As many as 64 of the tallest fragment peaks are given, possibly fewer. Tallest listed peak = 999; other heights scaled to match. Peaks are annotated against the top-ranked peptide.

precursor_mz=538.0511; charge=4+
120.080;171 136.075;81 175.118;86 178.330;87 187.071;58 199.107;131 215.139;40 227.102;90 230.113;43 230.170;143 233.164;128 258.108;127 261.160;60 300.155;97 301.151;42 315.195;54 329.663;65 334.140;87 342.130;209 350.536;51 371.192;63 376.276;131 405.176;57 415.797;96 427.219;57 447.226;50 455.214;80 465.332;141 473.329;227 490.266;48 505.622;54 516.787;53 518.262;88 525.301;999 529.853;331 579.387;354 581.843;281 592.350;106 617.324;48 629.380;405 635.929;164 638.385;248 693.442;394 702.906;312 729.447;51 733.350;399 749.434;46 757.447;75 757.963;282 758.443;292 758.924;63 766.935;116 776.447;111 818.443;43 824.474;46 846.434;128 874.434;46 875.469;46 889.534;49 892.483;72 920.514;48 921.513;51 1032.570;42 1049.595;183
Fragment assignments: {"y1": 175.118, "y6": 1049.595, "y6^2+": 525.301, "y6^3+": 350.536, "y7^2+": 581.843, "y8^2+": 638.385, "y9^2+": 702.906, "y10^2+": 766.935, "b2": 261.160, "b4": 447.226, "b5": 518.262, "b6": 617.324, "b8": 874.434, "y6-NH3": 1032.570, "y6-NH3^2+": 516.787, "y8-H2O^2+": 629.380, "a2": 233.164, "a5": 490.266, "a8": 846.434, "int ADA": 258.108, "int FAD": 334.140, "int QEL": 371.192, "int FADA": 405.176, "F immonium": 120.080, "Y immonium": 136.075, "cleaved tag": 230.170}
ID: LFADAVQELLPQYK(+229.16)ER
Match confidence: confident, 99%
Monoisotopic mass: 2148.1782 Da | Precursor error: -1.3 ppm | Share of listed intensity explained: 46% | Bond coverage: 9 of 15 | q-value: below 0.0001 | Protein: DNA replication licensing factor MCM7 (MCM7, P33993) | Organism: Homo sapiens | Observed mass: 2148.175 Da

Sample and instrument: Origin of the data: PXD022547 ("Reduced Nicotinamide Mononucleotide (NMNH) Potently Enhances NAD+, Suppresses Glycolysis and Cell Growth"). The biological material was derived from Homo sapiens. Recorded for this sample: material: cultured cells. Proteins were cut into peptides with trypsin. Spectra were acquired by HCD fragmentation; the instrument was Orbitrap Fusion Lumos.